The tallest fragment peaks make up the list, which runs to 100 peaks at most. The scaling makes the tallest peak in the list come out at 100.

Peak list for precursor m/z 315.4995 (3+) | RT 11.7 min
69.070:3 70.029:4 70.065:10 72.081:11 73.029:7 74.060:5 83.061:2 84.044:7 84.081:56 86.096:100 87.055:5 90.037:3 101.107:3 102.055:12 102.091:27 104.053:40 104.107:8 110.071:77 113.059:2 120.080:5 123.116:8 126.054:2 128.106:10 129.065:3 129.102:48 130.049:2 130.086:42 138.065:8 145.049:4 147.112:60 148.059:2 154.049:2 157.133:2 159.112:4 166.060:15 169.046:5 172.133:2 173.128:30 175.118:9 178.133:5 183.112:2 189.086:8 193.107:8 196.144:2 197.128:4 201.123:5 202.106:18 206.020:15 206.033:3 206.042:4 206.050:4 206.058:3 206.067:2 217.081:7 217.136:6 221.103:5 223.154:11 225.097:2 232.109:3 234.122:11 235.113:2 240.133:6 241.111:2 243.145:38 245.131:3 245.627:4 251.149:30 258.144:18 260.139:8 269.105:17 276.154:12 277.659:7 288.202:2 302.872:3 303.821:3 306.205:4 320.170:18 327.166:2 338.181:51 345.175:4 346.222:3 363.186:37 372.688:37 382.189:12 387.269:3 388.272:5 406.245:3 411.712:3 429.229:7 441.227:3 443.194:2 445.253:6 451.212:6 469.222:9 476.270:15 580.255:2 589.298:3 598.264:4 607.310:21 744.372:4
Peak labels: {"y1": 147.11, "y1^2": 74.06, "y2": 276.15, "y3": 363.19, "y4": 476.27, "y5": 607.31, "y6": 744.37, "y6^2": 372.69, "y7^2": 429.23, "b2": 201.12, "b3": 338.18, "b4": 469.22, "b4^2": 235.11, "y1-H2O": 129.10, "y1-NH3": 130.09, "y2-H2O": 258.14, "y3-H2O": 345.18, "y5-H2O": 589.30, "b2-H2O": 183.11, "b3-H2O": 320.17, "b4-H2O": 451.21, "a2": 173.13, "a4": 441.23, "internal SE-CO": 189.09, "internal SE": 217.08, "internal ML-CO": 217.14, "internal LH-CO": 223.15, "internal HM-CO": 241.11, "internal ML": 245.13, "internal LH": 251.15, "internal HM": 269.11, "internal LHM": 382.19, "immonium E-H2O": 84.04, "immonium K-NH3": 84.08, "immonium L/I": 86.10, "immonium K": 101.11, "immonium E": 102.06, "immonium M": 104.05, "immonium H": 110.07}
Possible identities:
1. SLHMLSEK [99%]
PTMs: none | Chemical formula: C40H69N11O13S | Calculated monoisotopic mass: 943.4797 Da | Error: -3.2 ppm | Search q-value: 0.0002 | Protein match: Nebulette (Nebl, B7ZCI2) | Taxon: Mus musculus | Observed mass: 943.477 Da

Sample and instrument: The specimen is from Mus musculus. Recorded for this sample: genotype: wild type; treatment: anti-DBT antibody pull-down. Protease for the digest: trypsin. Mass spectrometer: Q Exactive. Fragmentation method: HCD.